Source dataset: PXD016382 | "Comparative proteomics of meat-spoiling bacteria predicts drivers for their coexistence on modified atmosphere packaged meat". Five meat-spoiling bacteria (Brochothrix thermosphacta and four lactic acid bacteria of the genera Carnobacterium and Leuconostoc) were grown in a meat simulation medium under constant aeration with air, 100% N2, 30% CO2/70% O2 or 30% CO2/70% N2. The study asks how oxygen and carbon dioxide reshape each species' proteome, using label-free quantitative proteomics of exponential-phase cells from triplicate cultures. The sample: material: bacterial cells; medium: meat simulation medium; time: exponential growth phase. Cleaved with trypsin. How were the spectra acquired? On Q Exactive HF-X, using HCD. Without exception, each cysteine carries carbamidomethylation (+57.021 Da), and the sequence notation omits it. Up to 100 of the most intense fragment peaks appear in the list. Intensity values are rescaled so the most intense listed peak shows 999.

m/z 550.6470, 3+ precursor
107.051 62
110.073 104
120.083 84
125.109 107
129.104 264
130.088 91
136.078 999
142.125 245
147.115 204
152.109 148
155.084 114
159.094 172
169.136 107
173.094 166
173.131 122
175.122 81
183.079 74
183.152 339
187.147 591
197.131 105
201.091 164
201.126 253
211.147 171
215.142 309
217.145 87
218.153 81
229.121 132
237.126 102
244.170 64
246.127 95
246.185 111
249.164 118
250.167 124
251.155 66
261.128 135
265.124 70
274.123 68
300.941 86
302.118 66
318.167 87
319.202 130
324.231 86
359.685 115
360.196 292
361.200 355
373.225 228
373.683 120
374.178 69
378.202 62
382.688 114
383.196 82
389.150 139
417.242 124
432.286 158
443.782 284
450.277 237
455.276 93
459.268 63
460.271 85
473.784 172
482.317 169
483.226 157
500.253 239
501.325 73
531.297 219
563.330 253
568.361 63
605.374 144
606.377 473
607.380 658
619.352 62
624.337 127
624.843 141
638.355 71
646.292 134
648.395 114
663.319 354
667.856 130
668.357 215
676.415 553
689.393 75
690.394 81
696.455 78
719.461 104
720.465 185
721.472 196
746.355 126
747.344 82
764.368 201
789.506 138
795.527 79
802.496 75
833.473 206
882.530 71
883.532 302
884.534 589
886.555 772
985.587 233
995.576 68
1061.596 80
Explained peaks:
120.083,b2-H2O 2+
129.104,y1-H2O
130.088,y1-NH3
136.078,imm(Y)
147.115,y1
201.126,y2-NH3
218.153,y2
319.202,y3
324.231,int. PIL
373.683,b6-H2O 2+
374.178,b6-NH3 2+
382.688,b6 2+
432.286,y4
443.782,y8 2+
455.276,int. PILM
459.268,int. LMLT
483.226,b4-NH3
500.253,b4
563.330,y5
568.361,int. PILML
646.292,b5-NH3
663.319,b5
676.415,y6
746.355,b6-H2O
747.344,b6-NH3
764.368,b6
789.506,y7
886.555,y8
Call: KQENYTPILMLTAK
Reliability: 99%
Other candidates: n/a
Elemental formula: C74H124N18O22S | Calculated monoisotopic mass: 1648.8858 Da | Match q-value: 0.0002 | Protein match: DNA-binding response regulator (phoP, A0A1D2KWI1) | Position in protein: 69-82 | Species: Brochothrix thermosphacta | Measured neutral mass: 1648.919 Da | Order not shown by the fragments: K1-N4